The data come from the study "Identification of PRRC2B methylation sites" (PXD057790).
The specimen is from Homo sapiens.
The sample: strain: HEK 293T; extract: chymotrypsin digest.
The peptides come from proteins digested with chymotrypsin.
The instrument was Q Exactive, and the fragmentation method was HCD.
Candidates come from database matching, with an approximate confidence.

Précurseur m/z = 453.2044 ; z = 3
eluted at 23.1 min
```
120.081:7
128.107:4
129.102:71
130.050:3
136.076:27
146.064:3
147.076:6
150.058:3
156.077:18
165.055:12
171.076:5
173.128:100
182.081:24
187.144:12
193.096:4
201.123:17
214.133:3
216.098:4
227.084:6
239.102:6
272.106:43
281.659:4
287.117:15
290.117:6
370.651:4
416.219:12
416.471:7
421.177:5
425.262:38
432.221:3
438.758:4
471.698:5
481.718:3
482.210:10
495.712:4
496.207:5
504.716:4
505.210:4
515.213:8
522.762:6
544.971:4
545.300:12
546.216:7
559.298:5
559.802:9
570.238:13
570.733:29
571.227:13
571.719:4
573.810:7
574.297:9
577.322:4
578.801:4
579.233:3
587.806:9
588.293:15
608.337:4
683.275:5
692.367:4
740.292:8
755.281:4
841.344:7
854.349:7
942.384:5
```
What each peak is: 150.058 -> y1, 287.117 -> y2, 546.216 -> y4, 683.275 -> y5, 740.292 -> y6, 370.651 -> y6(2+), 841.344 -> y7, 421.177 -> y7(2+), 942.384 -> y8, 471.698 -> y8(2+), 515.213 -> y9(2+), 201.123 -> b2, 416.219 -> b4, 570.238 -> y10-H2O(2+), 570.733 -> y10-NH3(2+), 173.128 -> a2
Top hit: TVQSTTGHC(cam)VHM
Confidence: very high
Could also be: none close
Theoretical neutral mass: 1356.5915 Da
Precursor mass error: -0.1 ppm
Bonds covered: 9 of 11
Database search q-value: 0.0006
Measured neutral mass: 1356.591 Da
Order not fixed by the main ion series: T1-V2, C9-V10